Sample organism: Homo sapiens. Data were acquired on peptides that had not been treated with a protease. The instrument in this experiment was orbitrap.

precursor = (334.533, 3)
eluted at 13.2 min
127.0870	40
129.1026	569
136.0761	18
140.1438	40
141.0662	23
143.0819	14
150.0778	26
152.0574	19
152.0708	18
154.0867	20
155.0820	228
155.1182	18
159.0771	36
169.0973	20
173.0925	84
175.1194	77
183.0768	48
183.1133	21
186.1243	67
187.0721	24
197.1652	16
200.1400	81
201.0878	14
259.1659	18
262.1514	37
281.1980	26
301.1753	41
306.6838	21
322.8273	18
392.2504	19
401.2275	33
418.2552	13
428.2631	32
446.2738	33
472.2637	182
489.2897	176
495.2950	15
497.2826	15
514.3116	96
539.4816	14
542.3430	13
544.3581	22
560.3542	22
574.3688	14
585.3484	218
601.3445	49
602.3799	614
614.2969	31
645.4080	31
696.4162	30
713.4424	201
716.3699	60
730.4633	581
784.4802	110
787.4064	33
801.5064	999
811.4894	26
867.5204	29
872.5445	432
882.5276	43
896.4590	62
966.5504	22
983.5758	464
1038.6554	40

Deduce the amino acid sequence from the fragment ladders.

For precursor m/z 334.533 and charge 3+: neutral mass 1000.577 Da.

The y series goes from the C-terminus, and its starting value is water plus a proton (19.018):
y1 175.1194: +156.1016 = R
y2 262.1514: +87.0320 = S
y3 418.2552: +156.1038 = R
y4 489.2897: +71.0345 = A
y5 602.3799: +113.0902 = L/I
y6 730.4633: +128.0834 = K
y7 801.5064: +71.0431 = A
y8 872.5445: +71.0381 = A
Difference between MH+ and the last y ion: 129.04 = E

EAAKIARSR matches; calculated mass 1000.578 Da. These steps cannot tell L from I.

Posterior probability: 99%
Matched peaks:
| m/z | ion |
|---|---|
| 175.1194 | y1 |
| 262.1514 | y2 |
| 418.2552 | y3 |
| 489.2897 | y4 |
| 602.3799 | y5 |
| 730.4633 | y6 |
| 801.5064 | y7 |
| 872.5445 | y8 |
| 201.0878 | b2 |
| 401.2275 | y3-NH3 |
| 472.2637 | y4-NH3 |
| 585.3484 | y5-NH3 |
| 713.4424 | y6-NH3 |
| 784.4802 | y7-NH3 |
| 392.2504 | y7-H2O++ |
| 428.2631 | y8-NH3++ |
| 183.0768 | b2-H2O |
| 495.2950 | b5-H2O |
| 173.0925 | a2 |
| 143.0819 | int(AA) |
| 200.1400 | int(AK) |